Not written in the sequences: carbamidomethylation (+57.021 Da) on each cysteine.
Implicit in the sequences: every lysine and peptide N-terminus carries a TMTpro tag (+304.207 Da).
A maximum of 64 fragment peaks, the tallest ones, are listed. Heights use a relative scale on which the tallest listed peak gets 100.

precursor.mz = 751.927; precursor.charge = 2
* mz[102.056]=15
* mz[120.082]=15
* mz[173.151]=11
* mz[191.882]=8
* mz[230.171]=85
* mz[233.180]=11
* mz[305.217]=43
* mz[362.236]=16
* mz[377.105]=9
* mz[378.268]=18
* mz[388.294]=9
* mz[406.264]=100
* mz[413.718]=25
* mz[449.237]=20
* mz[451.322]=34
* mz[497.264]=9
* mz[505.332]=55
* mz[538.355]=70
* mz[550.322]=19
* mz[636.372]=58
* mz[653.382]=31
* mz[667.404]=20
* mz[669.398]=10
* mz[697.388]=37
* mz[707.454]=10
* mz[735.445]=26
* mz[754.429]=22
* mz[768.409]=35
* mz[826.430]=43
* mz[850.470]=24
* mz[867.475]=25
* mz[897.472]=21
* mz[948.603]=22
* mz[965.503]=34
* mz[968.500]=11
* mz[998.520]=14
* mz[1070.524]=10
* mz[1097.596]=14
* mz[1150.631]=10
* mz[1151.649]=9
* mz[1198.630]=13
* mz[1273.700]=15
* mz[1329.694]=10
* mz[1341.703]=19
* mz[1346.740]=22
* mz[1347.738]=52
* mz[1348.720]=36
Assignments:
451.322	y1 +K
538.355	y2 +S
653.382	y3 +D
768.409	y4 +D
867.475	y5 +V
998.520	y6 +M
1097.596	y7 +V
406.264	b1 +T
505.332	b2 +V
636.372	b3 +M
735.445	b4 +V
850.470	b5 +D
965.503	b6 +D
378.268	a1
305.217	whole tag
Call: TVMVDDSK
Est. probability: 99%
Other contenders: nothing close
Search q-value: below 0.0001 | Protein match: Talin-2 (Tln2, Q71LX4) | Protein positions: 101-108 | Precursor neutral mass: 1501.839 Da

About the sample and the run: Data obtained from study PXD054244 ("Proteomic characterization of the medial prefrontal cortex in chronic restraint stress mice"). The sample material stems from Mus musculus. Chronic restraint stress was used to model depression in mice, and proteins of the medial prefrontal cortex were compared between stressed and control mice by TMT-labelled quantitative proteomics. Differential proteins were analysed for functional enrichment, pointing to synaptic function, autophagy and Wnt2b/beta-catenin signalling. Sample details: material: medial prefrontal cortex. Proteins were proteolysed with trypsin. The experiment used Orbitrap Fusion Lumos as its mass spectrometer.